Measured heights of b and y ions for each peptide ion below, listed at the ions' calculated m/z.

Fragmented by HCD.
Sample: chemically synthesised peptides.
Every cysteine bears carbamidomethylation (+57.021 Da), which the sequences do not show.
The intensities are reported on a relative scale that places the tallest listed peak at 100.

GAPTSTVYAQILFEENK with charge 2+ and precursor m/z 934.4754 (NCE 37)
129.0659 7 b2
147.1128 17 y1
226.1186 33 b3
261.1557 94 y2
327.1663 15 b4
390.1983 42 y3
519.2409 57 y4
614.3144 13 b7
666.3093 100 y5
779.3934 69 y6
848.4149 9 b9
892.4775 37 y7
1020.5360 17 y8
1091.5731 36 y9
1254.6365 49 y10
1353.7048 18 y11
1454.7526 7 y12
1541.7845 6 y13

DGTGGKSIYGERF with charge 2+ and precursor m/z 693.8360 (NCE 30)
166.0863 2 y1
173.0557 5 b2
274.1034 9 b3
322.1874 10 y2
331.1248 4 b4
388.1463 8 b5
451.2299 4 y3
500.2665 10 y8 2+
508.2514 22 y4
516.2413 11 b6
528.7773 11 y9 2+
557.2880 25 y10 2+
603.2733 10 b7
607.8118 33 y11 2+
611.2966 24 b12 2+
636.3226 95 y12 2+
671.3148 46 y5
716.3574 9 b8
784.3988 31 y6
871.4308 100 y7
879.4207 4 b9
999.5258 10 y8
1056.5472 13 y9
1113.5687 18 y10

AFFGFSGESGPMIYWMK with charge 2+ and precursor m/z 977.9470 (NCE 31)
147.1128 20 y1
219.1128 63 b2
278.1533 48 y2
366.1812 12 b3
423.2027 33 b4
464.2326 61 y3
570.2711 6 b5
627.2960 100 y4
714.3246 4 b7
740.3800 23 y5
843.3672 6 b8
968.4733 36 y7
1025.4948 38 y8
1112.5267 48 y9
1241.5693 6 y10
1298.5908 42 y11
1328.5980 4 b13
1385.6228 51 y12
1532.6913 5 y13
1589.7126 14 y14

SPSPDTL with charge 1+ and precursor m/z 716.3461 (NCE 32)
185.0921 33 b2
233.1496 25 y2
272.1241 19 b3
348.1765 7 y3
445.2293 100 y4
484.2038 9 b5
532.2613 18 y5
585.2515 15 b6
629.3141 6 y6

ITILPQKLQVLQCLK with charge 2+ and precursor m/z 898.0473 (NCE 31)
147.1128 7 y1
215.1390 30 b2
260.1969 7 y2
328.2231 29 b3
420.2275 19 y3
441.3072 10 b4
548.2861 11 y4
565.3417 4 y9 2+
567.8659 2 b10 2+
629.3710 3 y10 2+
661.3702 17 y5
666.4185 1 b6
677.8974 77 y11 2+
734.4395 28 y12 2+
760.4386 12 y6
790.9814 4 y13 2+
841.5053 9 y14 2+
888.4971 17 y7
907.5975 4 b8
1001.5812 27 y8
1035.6561 4 b9
1129.6761 18 y9
1134.7245 4 b10
1247.8086 3 b11
1257.7347 6 y10
1354.7875 100 y11
1467.8716 7 y12

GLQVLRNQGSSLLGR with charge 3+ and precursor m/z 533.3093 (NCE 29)
171.1128 16 b2
175.1190 2 y1
232.1404 4 y2
299.1714 18 b3
345.2245 10 y3
398.2398 4 b4
455.2669 2 b8 2+
458.3085 4 y4
544.3020 17 y10 2+
545.3406 12 y5
600.8440 59 y11 2+
632.3726 10 y6
650.3782 100 y12 2+
667.4250 1 b6
689.3940 17 y7
714.4075 95 y13 2+
781.4679 2 b7
817.4526 1 y8
931.4955 3 y9

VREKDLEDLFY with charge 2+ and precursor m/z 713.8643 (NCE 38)
182.0812 34 y1
256.1768 10 b2
314.6743 9 b5 2+
329.1496 45 y2
371.2163 17 b6 2+
385.2194 12 b3
435.7376 29 b7 2+
493.2511 74 b8 2+
513.3143 14 b4
549.7931 10 b9 2+
628.3413 59 b5
741.4254 17 b6
870.4680 28 b7
985.4949 100 b8
1098.5790 16 b9
1245.6473 3 b10

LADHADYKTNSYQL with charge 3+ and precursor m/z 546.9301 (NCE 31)
132.1019 100 y1
185.1284 11 b2
260.1605 9 y2
437.2143 12 b4
508.2514 20 b5
565.2673 6 b10 2+
608.7833 47 b11 2+
623.2784 31 b6
690.3149 28 b12 2+
754.3442 13 b13 2+
786.3417 37 b7
914.4366 11 b8

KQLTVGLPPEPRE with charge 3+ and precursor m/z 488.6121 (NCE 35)
148.0604 6 y1
257.1608 2 b2
314.1585 25 y5 2+
362.6848 100 y6 2+
370.2449 4 b3
401.2143 43 y3
471.2926 4 b4
530.2569 6 y4
570.3610 2 b5
627.3097 73 y5
724.3624 38 y6
740.4665 21 b7

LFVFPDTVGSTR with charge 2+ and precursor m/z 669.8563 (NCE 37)
175.1190 6 y1
261.1598 100 b2
276.1666 2 y2
360.2282 15 b3
363.1987 3 y3
416.7116 14 y8 2+
420.2201 10 y4
490.2458 3 y9 2+
519.2885 6 y5
620.3362 42 y6
735.3632 15 y7
832.4159 96 y8
979.4843 37 y9
1078.5527 23 y10
1225.6212 2 y11

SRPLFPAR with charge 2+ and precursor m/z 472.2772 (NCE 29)
175.1190 36 y1
244.1404 36 b2
343.2088 10 y3
349.7029 2 b6 2+
350.7107 22 y6 2+
428.7612 3 y7 2+
454.2773 5 b4
490.2773 12 y4
601.3456 23 b5
603.3613 5 y5
700.4141 100 y6
769.4355 19 b7

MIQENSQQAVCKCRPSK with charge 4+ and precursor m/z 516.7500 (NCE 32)
147.1128 18 y1
234.1448 3 y2
245.1318 37 b2
324.1683 1 y5 2+
331.1976 12 y3
373.1904 21 b3
388.2158 4 y6 2+
411.8779 3 y10 3+
468.2311 41 y7 2+
483.5747 9 y12 3+
487.2987 7 y4
502.2330 13 b4
517.7653 41 y8 2+
521.5891 9 y13 3+
553.2839 100 y9 2+
564.6033 3 y14 3+
607.2894 12 y15 3+
616.2759 13 b5
617.3132 93 y10 2+
644.9841 4 y16 3+
647.3293 25 y5
681.3425 26 y11 2+
703.3079 9 b6
709.3318 3 b12 2+
724.8585 35 y12 2+
775.4243 15 y6
781.8799 37 y13 2+
846.4012 32 y14 2+
910.4305 4 y15 2+
935.4550 25 y7
1034.5234 7 y8
1105.5605 3 y9

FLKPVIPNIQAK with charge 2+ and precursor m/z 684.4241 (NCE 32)
147.1128 3 y1
218.1499 5 y2
261.1598 9 b2
346.2085 6 y3
389.2547 2 b3
459.2926 4 y4
486.3075 2 b4
490.3004 7 y9 2+
554.3478 22 y10 2+
573.3355 2 y5
585.3759 1 b5
670.3882 82 y6
698.4600 7 b6
783.4723 16 y7
882.5407 6 y8
909.5557 2 b8
979.5935 100 y9
1107.6885 6 y10